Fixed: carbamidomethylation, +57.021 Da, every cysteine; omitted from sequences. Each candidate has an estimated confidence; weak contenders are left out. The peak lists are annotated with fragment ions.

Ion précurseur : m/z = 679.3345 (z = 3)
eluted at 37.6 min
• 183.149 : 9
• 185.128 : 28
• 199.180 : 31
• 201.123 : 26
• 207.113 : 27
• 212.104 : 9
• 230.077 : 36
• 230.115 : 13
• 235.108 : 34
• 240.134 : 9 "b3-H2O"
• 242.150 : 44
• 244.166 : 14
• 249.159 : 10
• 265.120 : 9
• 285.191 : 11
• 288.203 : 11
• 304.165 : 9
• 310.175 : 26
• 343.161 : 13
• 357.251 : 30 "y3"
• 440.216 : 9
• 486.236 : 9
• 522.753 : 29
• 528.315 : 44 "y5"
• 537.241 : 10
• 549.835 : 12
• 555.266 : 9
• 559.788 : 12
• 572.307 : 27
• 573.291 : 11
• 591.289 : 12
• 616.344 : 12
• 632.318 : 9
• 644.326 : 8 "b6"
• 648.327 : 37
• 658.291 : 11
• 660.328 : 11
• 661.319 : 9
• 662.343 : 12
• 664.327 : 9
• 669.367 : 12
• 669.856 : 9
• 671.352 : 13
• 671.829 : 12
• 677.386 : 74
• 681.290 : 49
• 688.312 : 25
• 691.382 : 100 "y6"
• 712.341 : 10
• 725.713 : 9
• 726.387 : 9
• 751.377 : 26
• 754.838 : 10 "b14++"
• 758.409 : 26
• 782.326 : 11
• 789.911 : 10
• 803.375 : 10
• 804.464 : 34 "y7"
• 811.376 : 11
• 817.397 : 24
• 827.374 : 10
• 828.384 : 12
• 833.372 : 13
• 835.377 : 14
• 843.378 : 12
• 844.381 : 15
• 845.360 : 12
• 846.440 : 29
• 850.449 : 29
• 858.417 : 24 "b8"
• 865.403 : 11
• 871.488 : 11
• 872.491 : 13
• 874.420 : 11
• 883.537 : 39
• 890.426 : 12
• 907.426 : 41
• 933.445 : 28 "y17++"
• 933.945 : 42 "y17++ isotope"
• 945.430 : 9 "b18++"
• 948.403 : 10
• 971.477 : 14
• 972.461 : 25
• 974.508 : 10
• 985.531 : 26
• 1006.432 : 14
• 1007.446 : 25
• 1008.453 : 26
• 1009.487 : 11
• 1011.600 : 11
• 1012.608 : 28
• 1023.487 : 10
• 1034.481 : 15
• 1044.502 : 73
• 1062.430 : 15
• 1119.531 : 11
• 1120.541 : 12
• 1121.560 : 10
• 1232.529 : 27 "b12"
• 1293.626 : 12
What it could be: {"AVSEKEVDSGN[+0.9840]DIYGNPIK": 0.85, "none of these": 0.15}
Monoisotopic mass: 2034.9746 Da | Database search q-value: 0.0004 | Organism: Homo sapiens | Measured neutral mass: 2034.982 Da

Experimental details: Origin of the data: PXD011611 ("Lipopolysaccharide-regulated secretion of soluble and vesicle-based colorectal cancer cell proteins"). Origin (species): Homo sapiens. The sample: health: colorectal cancer. The protease used was trypsin. Setup: Q Exactive, HCD.